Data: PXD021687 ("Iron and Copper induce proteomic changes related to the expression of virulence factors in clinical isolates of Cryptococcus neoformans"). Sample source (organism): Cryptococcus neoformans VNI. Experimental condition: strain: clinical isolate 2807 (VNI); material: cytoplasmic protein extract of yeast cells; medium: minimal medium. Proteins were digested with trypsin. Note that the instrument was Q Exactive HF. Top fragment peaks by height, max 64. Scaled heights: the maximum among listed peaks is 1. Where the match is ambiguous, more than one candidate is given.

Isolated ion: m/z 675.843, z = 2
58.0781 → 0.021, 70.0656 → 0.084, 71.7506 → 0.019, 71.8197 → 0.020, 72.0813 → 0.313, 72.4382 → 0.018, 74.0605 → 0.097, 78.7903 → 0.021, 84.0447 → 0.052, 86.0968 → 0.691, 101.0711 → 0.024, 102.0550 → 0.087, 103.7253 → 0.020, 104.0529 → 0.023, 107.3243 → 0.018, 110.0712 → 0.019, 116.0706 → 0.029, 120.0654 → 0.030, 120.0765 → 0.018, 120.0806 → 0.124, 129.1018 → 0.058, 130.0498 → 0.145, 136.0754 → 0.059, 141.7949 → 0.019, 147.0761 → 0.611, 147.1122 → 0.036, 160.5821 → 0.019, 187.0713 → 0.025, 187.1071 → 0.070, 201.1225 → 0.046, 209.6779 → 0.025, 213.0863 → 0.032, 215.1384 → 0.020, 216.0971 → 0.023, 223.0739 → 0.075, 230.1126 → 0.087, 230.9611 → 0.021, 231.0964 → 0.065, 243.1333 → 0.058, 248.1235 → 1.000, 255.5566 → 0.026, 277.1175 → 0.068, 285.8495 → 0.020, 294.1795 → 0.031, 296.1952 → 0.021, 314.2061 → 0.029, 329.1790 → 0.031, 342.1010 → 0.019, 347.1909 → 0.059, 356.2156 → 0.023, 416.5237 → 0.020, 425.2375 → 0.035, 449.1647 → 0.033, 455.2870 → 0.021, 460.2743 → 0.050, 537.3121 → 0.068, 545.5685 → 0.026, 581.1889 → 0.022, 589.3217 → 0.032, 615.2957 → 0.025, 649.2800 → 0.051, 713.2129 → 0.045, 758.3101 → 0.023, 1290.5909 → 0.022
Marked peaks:
248.1235: y2
86.0968: imm. L/I
147.0761: y1
72.0813: imm. V
130.0498: y1-NH3
120.0806: imm. F
74.0605: imm. T
102.0550: imm. E
230.1126: y2-H2O
277.1175: b2
231.0964: y2-NH3
347.1909: y3
243.1333: int IE
84.0447: imm. E-H2O
649.2800: b6
460.2743: y4
201.1225: int SL
449.1647: b4
589.3217: y5
329.1790: y3-H2O
314.2061: int SLI
187.0713: int EG
101.0711: imm. Q
356.2156: int LIE
455.2870: int IELV
296.1952: int SLI-H2O
215.1384: int IE-CO
Candidate: FEGDSLIELVTQ
Posterior probability: 0.99
Competing matches: none
Chemical formula: C60H95N13O22
Cleavages seen: 8 of 11
Organism: Cryptococcus neoformans
Residues the ladder does not order: F1-E2, G3-D4, S5-L6